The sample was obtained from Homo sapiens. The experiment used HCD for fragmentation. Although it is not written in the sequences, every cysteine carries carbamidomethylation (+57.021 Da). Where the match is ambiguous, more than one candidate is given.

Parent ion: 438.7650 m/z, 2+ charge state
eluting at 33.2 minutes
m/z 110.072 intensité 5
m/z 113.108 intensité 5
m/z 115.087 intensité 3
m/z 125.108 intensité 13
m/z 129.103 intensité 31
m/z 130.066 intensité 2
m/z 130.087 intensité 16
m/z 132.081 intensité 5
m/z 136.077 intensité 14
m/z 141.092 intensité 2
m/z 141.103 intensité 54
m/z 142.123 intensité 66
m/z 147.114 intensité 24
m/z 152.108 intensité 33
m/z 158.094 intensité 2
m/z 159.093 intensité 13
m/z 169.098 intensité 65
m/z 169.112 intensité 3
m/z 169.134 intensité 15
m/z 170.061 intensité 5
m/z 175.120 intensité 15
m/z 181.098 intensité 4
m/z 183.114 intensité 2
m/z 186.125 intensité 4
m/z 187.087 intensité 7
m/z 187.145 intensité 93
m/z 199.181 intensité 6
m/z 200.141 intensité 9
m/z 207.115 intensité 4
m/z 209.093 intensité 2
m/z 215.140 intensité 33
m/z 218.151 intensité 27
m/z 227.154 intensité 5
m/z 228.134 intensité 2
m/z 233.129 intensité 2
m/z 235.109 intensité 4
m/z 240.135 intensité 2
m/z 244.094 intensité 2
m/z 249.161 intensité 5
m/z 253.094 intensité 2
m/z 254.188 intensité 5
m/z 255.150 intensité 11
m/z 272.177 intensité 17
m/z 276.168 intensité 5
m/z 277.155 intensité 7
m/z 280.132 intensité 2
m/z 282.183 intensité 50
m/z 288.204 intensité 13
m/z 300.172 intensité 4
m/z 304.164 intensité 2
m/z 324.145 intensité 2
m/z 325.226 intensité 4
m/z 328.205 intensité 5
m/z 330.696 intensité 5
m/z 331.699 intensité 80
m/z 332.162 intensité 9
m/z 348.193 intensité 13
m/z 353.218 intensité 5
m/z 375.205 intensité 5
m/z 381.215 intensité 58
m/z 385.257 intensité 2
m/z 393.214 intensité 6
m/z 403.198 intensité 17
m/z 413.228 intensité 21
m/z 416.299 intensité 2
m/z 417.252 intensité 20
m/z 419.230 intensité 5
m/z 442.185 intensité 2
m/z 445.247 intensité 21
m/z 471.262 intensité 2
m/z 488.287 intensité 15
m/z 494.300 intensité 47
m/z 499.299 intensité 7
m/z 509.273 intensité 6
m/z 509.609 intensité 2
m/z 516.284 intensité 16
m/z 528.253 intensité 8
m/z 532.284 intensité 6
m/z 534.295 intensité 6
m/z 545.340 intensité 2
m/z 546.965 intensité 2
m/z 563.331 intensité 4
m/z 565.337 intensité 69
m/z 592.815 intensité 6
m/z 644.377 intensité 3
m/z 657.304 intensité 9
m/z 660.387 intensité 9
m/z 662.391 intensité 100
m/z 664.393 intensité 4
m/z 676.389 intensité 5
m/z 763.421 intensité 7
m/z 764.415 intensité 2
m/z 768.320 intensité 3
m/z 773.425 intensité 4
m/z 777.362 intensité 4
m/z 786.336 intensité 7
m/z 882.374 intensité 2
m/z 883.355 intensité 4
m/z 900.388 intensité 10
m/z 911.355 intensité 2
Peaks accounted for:
* 129.103 = y(1)-H2O
* 130.087 = y(1)-NH3
* 136.077 = Y immonium
* 141.103 = PA-CO internal
* 147.114 = y(1)
* 169.098 = PA internal
* 187.145 = a(2)
* 200.141 = y(2)-H2O
* 207.115 = YA-CO internal
* 215.140 = b(2)
* 218.151 = y(2)
* 235.109 = YA internal
* 249.161 = IY-CO internal
* 277.155 = IY internal
* 282.183 = PAI internal
* 331.699 = y(6)^2+
* 348.193 = AIY internal
* 381.215 = y(3)
* 419.230 = AIYA internal
* 445.247 = PAIY internal
* 494.300 = y(4)
* 516.284 = PAIYA internal
* 565.337 = y(5)
* 662.391 = y(6)
Peptide candidates:
#1 LTPAIYAK: 99%
Formula: C42H69N9O11
Calculated monoisotopic mass: 875.5117 Da
Error: +4.3 ppm
Explained intensity: 61%
Bond coverage: 6 of 7
Species: Homo sapiens
Measured neutral mass: 875.515 Da
Order not fixed by the main ion series: L1-T2